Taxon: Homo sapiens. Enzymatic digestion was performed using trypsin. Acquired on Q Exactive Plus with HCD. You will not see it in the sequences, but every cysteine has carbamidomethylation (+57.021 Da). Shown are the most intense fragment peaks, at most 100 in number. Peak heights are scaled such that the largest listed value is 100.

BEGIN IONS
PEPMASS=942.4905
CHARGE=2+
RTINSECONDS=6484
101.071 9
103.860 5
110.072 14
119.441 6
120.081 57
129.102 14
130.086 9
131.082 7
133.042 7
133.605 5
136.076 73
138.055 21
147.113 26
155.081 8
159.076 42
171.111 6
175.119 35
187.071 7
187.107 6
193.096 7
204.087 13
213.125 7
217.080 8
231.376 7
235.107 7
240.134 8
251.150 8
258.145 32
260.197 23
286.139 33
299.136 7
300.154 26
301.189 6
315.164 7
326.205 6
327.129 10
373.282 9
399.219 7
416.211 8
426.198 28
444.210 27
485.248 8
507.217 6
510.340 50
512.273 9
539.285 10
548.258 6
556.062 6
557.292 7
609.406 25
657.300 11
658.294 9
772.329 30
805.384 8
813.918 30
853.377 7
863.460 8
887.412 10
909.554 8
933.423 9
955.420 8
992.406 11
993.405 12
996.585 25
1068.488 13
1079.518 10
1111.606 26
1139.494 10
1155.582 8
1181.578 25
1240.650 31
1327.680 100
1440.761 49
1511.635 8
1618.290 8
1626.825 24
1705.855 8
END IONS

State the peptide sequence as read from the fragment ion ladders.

The precursor is at m/z 942.4905, its charge is 2+, and its neutral mass is 1882.966 Da.

Stepping through the y ions from the C-terminus, beginning from water plus a proton (19.018):
y1 147.113: +128.095 = K
y2 260.197: +113.084 = L/I
y3 373.282: +113.085 = L/I
y4 510.340: +137.058 = H
y5 609.406: +99.066 = V
y(n) 909.554: +300.148 = residues not identified by this step
y(n) 996.585: +87.031 = S
y(n) 1111.606: +115.021 = D
y(n) 1240.650: +129.044 = E
y(n) 1327.680: +87.030 = S
y(n) 1440.761: +113.081 = L/I
y(n) 1626.825: +186.064 = possibly W, or A + D, or E + G (order not shown)
Intact peptide (MH+) less the final y ion: 257.15 = possibly E + K, or R + T (order not shown)

We read the b series from the N-terminus, starting from a proton (1.007):
b2 159.076: +158.069 = possibly A + S, or G + T (order not shown)
b3 258.145: +99.069 = V
b4 315.164: +57.019 = G
b5 444.210: +129.046 = E
b6 557.292: +113.082 = L/I

Together the steps give (158.069 Da)VGELSEDS(300.148 Da)VHLLK, with each open stretch written as its mass. Any L could be I.

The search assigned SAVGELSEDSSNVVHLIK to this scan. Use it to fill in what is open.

- SA: calculated 158.069, observed 158.069
- SNV: calculated 300.143, observed 300.148
Whole peptide: calculated 1882.964 Da, measured 1882.966.

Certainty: 99%
Ion assignments: 110.072 H immonium; 129.102 y_1-H2O; 130.086 y_1-NH3; 131.082 a_2; 147.113 y_1; 159.076 b_2; 171.111 AV internal; 187.071 GE internal; 217.080 SE internal; 240.134 b_3-H2O; 251.150 HL internal; 258.145 b_3; 260.197 y_2; 286.139 VGE internal; 300.154 GEL internal; 315.164 b_4; 373.282 y_3; 416.211 a_5; 426.198 b_5-H2O; 444.210 b_5; 510.340 y_4; 539.285 b_6-H2O; 557.292 b_6; 609.406 y_5; 813.918 y_15 2+; 863.460 y_16 2+; 909.554 y_8; 996.585 y_9; 1111.606 y_10; 1240.650 y_11; 1327.680 y_12; 1440.761 y_13; 1626.825 y_15